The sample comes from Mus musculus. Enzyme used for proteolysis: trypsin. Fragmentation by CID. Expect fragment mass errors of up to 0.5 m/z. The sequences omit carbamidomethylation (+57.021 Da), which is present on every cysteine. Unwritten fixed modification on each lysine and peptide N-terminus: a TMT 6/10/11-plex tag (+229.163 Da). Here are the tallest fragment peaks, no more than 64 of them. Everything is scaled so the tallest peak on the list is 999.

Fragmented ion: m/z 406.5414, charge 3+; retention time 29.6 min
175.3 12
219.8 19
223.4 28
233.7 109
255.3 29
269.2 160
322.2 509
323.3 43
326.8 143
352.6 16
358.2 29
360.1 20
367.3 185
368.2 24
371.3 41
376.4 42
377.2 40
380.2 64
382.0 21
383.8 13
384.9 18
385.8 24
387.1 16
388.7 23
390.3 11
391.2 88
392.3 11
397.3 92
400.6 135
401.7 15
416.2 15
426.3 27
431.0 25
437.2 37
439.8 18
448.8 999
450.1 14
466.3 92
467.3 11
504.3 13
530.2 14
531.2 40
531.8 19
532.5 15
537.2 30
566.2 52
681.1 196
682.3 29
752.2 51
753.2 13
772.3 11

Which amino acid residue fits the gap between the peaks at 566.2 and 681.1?
The interval measures 114.9 and matches aspartate (D), residue mass 115.0.

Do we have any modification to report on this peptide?
No modifications to list.

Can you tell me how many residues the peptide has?
It contains 8 residues.

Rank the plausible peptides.
HVADEDFR [high, 99%]

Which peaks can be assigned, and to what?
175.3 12 unassigned
219.8 19 unassigned
223.4 28 unassigned
233.7 109 b2++
255.3 29 unassigned
269.2 160 b3++
322.2 509 y2+
323.3 43 unassigned
326.8 143 b4++
352.6 16 unassigned
358.2 29 unassigned
360.1 20 unassigned
367.3 185 b1+
368.2 24 b1+ M+1
371.3 41 unassigned
376.4 42 unassigned
377.2 40 unassigned
380.2 64 unassigned
382.0 21 unassigned
383.8 13 unassigned
384.9 18 unassigned
385.8 24 unassigned
387.1 16 unassigned
388.7 23 unassigned
390.3 11 unassigned
391.2 88 b5++
392.3 11 unassigned
397.3 92 unassigned
400.6 135 p-H2O+++
401.7 15 unassigned
416.2 15 unassigned
426.3 27 y7++
431.0 25 unassigned
437.2 37 y3+
439.8 18 unassigned
448.8 999 b6++
450.1 14 unassigned
466.3 92 b2+
467.3 11 b2+ M+1
504.3 13 unassigned
530.2 14 unassigned
531.2 40 unassigned
531.8 19 unassigned
532.5 15 unassigned
537.2 30 b3+
566.2 52 y4+
681.1 196 y5+
682.3 29 y5+ M+1
752.2 51 y6+
753.2 13 y6+ M+1
772.3 11 unassigned

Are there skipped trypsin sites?
Missed cleavages: none.

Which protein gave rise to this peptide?
RNA-binding protein 12B-A (Rbm12b1, Q80YR9), residues 650 to 657; the same sequence is also encoded elsewhere (other genes: 1).

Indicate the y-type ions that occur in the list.
y2, y3, y4, y5, y6 and y7.